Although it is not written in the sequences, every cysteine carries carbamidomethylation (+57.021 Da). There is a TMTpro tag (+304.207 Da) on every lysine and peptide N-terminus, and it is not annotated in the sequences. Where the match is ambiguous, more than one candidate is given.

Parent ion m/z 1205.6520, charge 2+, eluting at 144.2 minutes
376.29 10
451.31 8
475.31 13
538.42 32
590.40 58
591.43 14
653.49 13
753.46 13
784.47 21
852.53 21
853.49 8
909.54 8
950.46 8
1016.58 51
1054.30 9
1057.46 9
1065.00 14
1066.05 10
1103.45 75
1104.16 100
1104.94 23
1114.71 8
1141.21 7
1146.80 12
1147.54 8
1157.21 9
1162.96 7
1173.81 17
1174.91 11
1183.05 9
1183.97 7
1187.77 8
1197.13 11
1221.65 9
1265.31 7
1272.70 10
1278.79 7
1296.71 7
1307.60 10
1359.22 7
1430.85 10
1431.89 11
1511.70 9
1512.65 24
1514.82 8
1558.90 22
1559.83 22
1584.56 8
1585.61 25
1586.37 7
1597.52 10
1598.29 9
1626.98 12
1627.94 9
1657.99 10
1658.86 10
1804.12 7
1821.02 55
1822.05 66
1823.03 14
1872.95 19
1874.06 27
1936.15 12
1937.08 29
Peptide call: AVN(deam)YVGAGTVEFIMDSK
Probability correct: 0.99
Molecular formula: C96[13C]14H174N20[15N]4O33S; Calculated mass: 2409.2747 Da; Precursor mass error: +6.1 ppm; Matched intensity: 49%; Cleavages seen: 13 of 16; Source protein: Methylcrotonoyl-CoA carboxylase subunit alpha, mitochondrial (MCCC1, Q96RQ3); Residues: 312-328; Neutral mass: 2409.289 Da; Order not shown by the fragments: G8-T9, E11-I13
Peak identities: 1822.05 [y14 isotope], 590.40 [b3], 1821.02 [y14], 538.42 [y2], 1874.06 [b15 isotope], 1558.90 [y12], 1559.83 [y12 isotope], 784.47 [y4], 852.53 [b5], 1872.95 [b15], 1173.81 [y7], 591.43 [b3 isotope], 753.46 [b4], 475.31 [b2], 653.49 [y3], 1936.15 [y15], 1626.98 [b13], 1174.91 [y7 isotope], 1431.89 [y10 isotope], 1657.99 [y13], 1430.85 [y10], 376.29 [b1], 1272.70 [y8], 1658.86 [y13 isotope], 1627.94 [b13 isotope], 909.54 [b6], 451.31 [y1], 853.49 [b5 isotope], 1804.12 [y14-NH3]

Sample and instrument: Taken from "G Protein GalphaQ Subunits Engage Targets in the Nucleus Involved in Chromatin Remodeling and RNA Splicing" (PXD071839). The analysed material came from Homo sapiens. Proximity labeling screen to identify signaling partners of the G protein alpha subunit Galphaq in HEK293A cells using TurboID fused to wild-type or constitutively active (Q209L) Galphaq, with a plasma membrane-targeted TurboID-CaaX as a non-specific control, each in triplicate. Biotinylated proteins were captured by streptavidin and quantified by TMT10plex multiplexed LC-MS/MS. The sample: strain: HEK293A; material: cells; extract: streptavidin pulldown of biotinylated proteins; multiplexed conditions: Galphaq(Q209L)-TurboID, Galphaq(wild type)-TurboID, TurboID-CaaX control. The protein sample was treated with trypsin for digestion. Instrument: Orbitrap Fusion (fragmentation by CID). Fragments were measured at unit resolution, so match them within 0.5 m/z.